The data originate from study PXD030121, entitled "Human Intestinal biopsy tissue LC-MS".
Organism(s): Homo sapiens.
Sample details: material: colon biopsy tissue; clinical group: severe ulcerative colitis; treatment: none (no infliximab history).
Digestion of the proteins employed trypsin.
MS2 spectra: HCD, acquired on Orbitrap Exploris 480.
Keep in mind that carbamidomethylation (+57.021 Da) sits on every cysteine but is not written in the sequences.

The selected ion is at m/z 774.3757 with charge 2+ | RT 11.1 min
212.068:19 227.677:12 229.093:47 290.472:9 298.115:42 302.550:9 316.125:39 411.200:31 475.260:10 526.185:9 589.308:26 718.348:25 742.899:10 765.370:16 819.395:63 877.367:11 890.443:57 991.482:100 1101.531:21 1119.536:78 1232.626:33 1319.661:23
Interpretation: NNSLQTATENTQAR (very strong, 99%)
Mass error: +2.1 ppm; Source protein: FK506-binding protein 15 (FKBP15, Q5T1M5); Observed mass: 1546.737 Da
What each peak is:
212.068 19 b2-NH3
227.677 12 n/a
229.093 47 b2
290.472 9 n/a
298.115 42 b3-H2O
302.550 9 n/a
316.125 39 b3
411.200 31 b4-H2O
475.260 10 y4
526.185 9 n/a
589.308 26 y5
718.348 25 y6
742.899 10 n/a
765.370 16 prec-H2O++
819.395 63 y7
877.367 11 n/a
890.443 57 y8
991.482 100 y9
1101.531 21 y10-H2O
1119.536 78 y10
1232.626 33 y11
1319.661 23 y12